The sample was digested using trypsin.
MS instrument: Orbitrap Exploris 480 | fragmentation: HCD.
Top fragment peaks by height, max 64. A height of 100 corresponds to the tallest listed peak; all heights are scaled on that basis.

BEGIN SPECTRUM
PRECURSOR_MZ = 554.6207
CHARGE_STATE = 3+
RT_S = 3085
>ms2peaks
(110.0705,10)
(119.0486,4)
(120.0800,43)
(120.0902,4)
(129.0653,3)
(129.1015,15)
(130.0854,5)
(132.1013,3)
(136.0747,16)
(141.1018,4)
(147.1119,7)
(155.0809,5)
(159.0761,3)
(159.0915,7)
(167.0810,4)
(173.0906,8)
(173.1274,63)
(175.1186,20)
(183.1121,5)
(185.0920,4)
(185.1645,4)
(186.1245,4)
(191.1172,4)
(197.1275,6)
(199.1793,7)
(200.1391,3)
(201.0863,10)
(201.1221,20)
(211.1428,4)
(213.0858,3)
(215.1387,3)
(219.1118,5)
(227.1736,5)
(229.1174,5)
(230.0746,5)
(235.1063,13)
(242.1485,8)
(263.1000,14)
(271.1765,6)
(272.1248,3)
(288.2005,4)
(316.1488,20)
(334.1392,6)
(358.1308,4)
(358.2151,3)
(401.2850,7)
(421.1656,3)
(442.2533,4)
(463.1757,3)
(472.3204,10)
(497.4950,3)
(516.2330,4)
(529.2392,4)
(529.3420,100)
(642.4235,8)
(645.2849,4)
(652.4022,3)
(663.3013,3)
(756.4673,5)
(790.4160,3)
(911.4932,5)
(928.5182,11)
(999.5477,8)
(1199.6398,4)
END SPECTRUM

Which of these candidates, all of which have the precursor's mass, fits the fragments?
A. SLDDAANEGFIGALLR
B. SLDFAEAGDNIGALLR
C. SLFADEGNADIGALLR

The answer is B.

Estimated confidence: high
Peak assignments: {"y1": 175.1186, "y2": 288.2005, "y3": 401.2850, "y4": 472.3204, "y5": 529.3420, "y6": 642.4235, "y7": 756.4673, "y9": 928.5182, "y10": 999.5477, "y12": 1199.6398, "b2": 201.1221, "b3": 316.1488, "b6": 663.3013, "y2-NH3": 271.1765, "y9-NH3": 911.4932, "b2-H2O": 183.1121, "b6-H2O": 645.2849, "a2": 173.1274, "internal AG": 129.0653, "internal AE-CO": 173.0906, "internal FA-CO": 191.1172, "internal LL-CO": 199.1793, "internal AE": 201.0863, "internal FA": 219.1118, "internal LL": 227.1736, "internal LD": 229.1174, "internal DN": 230.0746, "internal DF-CO": 235.1063, "internal IGA": 242.1485, "internal DF": 263.1000, "internal AEA": 272.1248, "internal DFA": 334.1392, "internal AGDN": 358.1308, "internal DFAE": 463.1757, "Imm-F": 120.0800}